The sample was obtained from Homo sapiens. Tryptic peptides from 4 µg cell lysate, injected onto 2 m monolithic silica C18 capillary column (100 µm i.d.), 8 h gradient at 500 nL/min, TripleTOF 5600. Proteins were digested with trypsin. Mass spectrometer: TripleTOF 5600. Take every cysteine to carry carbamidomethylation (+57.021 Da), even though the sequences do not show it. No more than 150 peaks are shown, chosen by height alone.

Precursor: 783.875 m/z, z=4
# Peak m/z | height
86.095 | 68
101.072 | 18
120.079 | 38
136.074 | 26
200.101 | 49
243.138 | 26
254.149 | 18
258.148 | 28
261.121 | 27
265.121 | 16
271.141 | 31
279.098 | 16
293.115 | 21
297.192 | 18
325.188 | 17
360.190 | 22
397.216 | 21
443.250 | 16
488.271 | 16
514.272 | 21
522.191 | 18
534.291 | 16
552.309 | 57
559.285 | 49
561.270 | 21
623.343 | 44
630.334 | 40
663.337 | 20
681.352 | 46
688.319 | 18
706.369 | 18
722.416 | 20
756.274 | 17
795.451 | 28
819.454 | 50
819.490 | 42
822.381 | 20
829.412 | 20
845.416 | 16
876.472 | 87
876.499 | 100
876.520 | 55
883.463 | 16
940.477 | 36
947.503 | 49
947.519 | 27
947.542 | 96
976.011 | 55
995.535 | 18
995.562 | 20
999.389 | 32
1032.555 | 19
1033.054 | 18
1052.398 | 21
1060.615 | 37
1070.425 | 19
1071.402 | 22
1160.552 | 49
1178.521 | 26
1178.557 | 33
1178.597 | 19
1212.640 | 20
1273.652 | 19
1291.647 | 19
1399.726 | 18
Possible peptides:
1. AGFDSDYDQALADIRENEQSLLEYLEK | tentative
Fragment assignments: 86.10 [imm. L/I] | 101.07 [a2] | 120.08 [imm. F] | 136.07 [imm. Y] | 258.15 [y2-H2O] | 522.19 [internal DYDQ] | 534.29 [y4-H2O] | 552.31 [y4] | 663.34 [y5-H2O] | 681.35 [y5] | 756.27 [b7] | 999.39 [b9] | 1052.40 [b10-H2O] | 1070.43 [b10]